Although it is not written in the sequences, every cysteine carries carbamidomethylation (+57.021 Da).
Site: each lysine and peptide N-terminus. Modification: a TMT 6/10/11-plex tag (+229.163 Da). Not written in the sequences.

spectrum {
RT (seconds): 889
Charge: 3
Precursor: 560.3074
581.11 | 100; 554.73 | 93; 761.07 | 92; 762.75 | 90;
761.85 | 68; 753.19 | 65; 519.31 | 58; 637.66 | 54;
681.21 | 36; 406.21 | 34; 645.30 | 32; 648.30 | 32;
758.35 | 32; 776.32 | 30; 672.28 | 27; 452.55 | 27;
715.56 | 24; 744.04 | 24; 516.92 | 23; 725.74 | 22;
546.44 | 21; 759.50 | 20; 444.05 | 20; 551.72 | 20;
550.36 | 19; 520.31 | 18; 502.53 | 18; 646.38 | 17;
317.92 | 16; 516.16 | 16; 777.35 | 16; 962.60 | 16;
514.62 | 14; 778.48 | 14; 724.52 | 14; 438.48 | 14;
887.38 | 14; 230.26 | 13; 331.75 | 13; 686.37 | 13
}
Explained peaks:
* 406.21 = y4
* 519.31 = y5
* 648.30 = y6
* 776.32 = y7
* 331.75 = b3^2
* 581.11 = b7^2
* 637.66 = b8^2
* 681.21 = b9^2
* 724.52 = b10^2
* 753.19 = b11^2
* 887.38 = y8-NH3
* 645.30 = b3-NH3
* 715.56 = b10-H2O^2
* 744.04 = b11-H2O^2
* 452.55 = b5^2 or y8^2
* 516.16 = b6^2 or b2-NH3
* 520.31 = y5 13C
* 646.38 = b3-NH3 13C
* 777.35 = y7 13C
Possible peptides:
1. FREIQQELSSGR - 99%
Chemical formula: C69[13C]4H120N21[15N]O23
Calculated mass: 1677.9001 Da
Share of listed intensity explained: 48%
Cleavages seen: 8 of 11
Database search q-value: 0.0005
From protein: Protein SON (SON, P18583)
Location: 17-28
Protein's organism: Homo sapiens
Precursor neutral mass: 1677.900 Da
Order taken from the database: F1-E3, I4-Q5

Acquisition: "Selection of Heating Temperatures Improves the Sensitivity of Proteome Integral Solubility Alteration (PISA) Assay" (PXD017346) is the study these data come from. This sample is of Homo sapiens origin. Conditions of this sample: material: cell line lysate. Digested with trypsin. The peptide ions were fragmented by CID; the mass spectrometer was Orbitrap Fusion. Fragment masses are of low resolution, good to about 0.5 m/z.